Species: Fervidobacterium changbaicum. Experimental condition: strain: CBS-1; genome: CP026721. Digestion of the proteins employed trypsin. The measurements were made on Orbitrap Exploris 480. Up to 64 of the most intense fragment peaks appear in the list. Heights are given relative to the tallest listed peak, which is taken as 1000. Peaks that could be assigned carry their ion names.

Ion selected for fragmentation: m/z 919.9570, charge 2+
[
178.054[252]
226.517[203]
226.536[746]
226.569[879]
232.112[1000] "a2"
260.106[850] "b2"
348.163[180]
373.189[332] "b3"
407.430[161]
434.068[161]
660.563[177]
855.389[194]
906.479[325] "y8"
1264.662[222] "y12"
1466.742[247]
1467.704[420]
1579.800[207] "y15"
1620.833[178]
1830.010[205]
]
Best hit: C(cam)VLSDSGTISEETSILK
Match confidence: probable
Lower-ranked matches: -
Monoisotopic mass: 1837.8979 Da
Error: +0.8 ppm
Explained intensity: 42%
Bond coverage: 4 of 16
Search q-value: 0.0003
Observed mass: 1837.899 Da
Order taken from the database: C1-V2, S4-D5, S6-I9, S10-K17